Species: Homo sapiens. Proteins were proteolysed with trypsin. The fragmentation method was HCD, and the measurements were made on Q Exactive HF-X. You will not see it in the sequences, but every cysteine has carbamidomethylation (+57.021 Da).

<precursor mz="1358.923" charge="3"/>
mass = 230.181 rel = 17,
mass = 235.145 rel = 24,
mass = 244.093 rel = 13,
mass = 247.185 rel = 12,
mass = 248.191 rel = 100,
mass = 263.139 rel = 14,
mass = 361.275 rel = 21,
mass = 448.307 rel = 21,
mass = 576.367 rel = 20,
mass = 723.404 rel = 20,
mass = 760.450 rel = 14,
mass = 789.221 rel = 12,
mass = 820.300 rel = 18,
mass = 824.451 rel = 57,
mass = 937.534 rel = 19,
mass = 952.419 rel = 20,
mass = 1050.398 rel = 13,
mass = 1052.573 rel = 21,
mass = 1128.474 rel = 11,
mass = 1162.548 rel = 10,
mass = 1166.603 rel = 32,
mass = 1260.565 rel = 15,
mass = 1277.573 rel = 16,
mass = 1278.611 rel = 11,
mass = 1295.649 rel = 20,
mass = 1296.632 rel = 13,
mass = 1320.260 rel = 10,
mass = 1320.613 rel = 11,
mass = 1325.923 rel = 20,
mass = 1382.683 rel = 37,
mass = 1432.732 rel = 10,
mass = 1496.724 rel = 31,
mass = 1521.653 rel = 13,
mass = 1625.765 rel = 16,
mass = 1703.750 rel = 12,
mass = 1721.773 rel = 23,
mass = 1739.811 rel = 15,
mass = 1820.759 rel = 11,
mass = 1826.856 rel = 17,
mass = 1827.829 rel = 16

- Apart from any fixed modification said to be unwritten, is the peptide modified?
  Yes. On the peptide: phosphorylation on S4, a SILAC label on K8, oxidation on M30 and a SILAC label on K35.

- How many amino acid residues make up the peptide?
  The peptide has 35 residues.

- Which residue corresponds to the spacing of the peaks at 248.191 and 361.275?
  The gap comes to 113.084. The residue that fits is leucine or isoleucine (L/I), residue mass 113.084.

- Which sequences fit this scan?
  * YVES(+79.97)DDEK(+4.03)PLDDETVNEDASNENSENDITM(+15.99)QSLPK(+4.03) | secure

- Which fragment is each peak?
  {"y2-18": 230.181, "a2": 235.145, "NE internal": 244.093, "y2": 248.191, "b2": 263.139, "y3": 361.275, "y4": 448.307, "y5": 576.367, "y6": 723.404, "y7-64": 760.450, "b7-98": 820.300, "y7": 824.451, "y8": 937.534, "b8-98": 952.419, "b8": 1050.398, "y10": 1166.603, "y11-17": 1278.611, "y11": 1295.649, "y12": 1382.683, "y13-64": 1432.732, "y13": 1496.724, "b13-98": 1521.653, "y14": 1625.765, "b15-98": 1721.773, "y15": 1739.811, "y16": 1826.856}

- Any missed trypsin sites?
  No.

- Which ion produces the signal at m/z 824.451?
  Ion y7 is the peak at m/z 824.451: the last 7 residues (TMQSLPK), charge 1+.

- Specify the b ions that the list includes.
  b2 and b8.

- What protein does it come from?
  Transcriptional regulator ATRX (ATRX, P46100), residues 89 to 123.